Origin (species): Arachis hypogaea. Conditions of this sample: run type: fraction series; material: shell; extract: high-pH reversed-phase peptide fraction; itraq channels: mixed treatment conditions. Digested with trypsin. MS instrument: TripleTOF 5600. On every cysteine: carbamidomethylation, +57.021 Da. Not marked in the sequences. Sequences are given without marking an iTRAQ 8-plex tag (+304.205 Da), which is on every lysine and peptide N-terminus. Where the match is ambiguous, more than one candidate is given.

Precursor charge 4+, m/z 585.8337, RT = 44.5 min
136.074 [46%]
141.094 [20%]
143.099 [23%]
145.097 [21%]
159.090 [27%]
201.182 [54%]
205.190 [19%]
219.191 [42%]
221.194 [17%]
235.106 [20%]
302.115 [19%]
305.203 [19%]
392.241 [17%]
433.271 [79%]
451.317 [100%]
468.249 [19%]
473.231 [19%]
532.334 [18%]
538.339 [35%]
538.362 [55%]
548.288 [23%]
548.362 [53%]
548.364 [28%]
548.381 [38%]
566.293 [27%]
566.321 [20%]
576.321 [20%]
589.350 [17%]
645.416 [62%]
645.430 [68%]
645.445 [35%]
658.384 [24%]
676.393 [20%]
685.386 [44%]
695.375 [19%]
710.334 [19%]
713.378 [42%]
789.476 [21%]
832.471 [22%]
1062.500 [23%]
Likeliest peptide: QVGSLYTDWDLLPPK (confident, 99%)
PTMs: only the fixed ones
Calculated monoisotopic mass: 2339.2987 Da
Precursor mass error: +3.0 ppm
Matched intensity: 35%
Bond coverage: 8 of 14
Order not shown by the fragments: Y6-L12
What each peak is: {"imm Y": 136.074, "imm W": 159.090, "b1": 433.271, "y1": 451.317, "b2": 532.334, "y2": 548.364, "b3": 589.350, "y3": 645.430, "b4-18": 658.384, "b4": 676.393, "b5": 789.476}